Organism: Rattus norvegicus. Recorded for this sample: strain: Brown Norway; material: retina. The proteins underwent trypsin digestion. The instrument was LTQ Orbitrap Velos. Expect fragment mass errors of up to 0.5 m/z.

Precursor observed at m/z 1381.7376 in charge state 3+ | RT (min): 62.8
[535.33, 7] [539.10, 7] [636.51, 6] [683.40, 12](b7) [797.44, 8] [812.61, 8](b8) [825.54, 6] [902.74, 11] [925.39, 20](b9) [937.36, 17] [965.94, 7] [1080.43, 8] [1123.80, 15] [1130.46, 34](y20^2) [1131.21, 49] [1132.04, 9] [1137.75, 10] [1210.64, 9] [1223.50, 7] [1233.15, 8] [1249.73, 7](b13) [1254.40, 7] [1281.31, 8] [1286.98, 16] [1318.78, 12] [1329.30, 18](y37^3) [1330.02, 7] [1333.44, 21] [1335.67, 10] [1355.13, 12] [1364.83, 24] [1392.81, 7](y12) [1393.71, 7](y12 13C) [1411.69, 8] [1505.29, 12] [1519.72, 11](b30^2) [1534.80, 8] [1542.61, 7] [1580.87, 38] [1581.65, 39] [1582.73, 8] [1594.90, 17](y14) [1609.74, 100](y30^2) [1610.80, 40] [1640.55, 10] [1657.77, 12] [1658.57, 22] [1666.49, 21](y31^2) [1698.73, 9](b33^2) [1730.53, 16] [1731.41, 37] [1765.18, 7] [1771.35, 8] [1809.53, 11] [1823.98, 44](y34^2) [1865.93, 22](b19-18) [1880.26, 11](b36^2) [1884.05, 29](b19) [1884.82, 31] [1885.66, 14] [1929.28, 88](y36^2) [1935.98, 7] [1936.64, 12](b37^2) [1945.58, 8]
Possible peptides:
#1 TGKPLSVELGPGIMGAIFDGIQ[+0.9840]RPLSDISSQTQSIYIPR [70%]
#2 TGKPLSVELGPGIMGAIFDGIQRPLSDISSQTQSIYIPR picked at isotope +1 [5%]
#3 none of these [25%]
The extra dalton could be deamidation or an isotope peak.